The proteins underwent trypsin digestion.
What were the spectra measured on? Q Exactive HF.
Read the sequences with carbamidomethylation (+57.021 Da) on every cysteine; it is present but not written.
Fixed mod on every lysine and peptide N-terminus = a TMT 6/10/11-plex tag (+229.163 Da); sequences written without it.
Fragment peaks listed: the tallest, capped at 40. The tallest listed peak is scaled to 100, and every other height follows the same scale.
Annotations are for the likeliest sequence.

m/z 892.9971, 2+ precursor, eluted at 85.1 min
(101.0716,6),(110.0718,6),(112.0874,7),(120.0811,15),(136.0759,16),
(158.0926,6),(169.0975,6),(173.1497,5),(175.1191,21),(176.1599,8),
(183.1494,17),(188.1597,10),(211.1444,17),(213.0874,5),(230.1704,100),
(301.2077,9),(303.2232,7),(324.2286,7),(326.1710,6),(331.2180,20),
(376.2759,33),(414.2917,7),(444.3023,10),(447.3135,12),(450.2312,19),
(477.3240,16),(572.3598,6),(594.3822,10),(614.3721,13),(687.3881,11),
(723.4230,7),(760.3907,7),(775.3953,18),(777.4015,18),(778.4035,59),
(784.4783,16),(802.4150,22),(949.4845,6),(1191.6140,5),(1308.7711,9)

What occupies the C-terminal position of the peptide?
Residue: lysine (K).

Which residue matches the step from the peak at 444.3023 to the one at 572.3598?
The match is glutamine (Q): gap 128.0575, residue mass 128.0586.

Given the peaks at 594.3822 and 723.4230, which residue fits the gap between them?
Between the peaks lies a gap of 129.0408, matching glutamate (E), for which the residue mass is 129.0426.

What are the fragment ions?
101.0716 immonium Q, 120.0811 immonium F, 230.1704 tag ion, 303.2232 a1, 331.2180 b1, 376.2759 y1, 444.3023 b2, 447.3135 y2, 572.3598 b3, 594.3822 y3, 687.3881 b4, 723.4230 y4, 802.4150 b5, 949.4845 b6, 1191.6140 b8

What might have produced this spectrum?
TLQDDFLEFAK
Match confidence: 0.99

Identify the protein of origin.
Protein SERAC1 (Serac1, Q3U213), residues 568 to 578.

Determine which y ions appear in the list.
y1, y2, y3 and y4.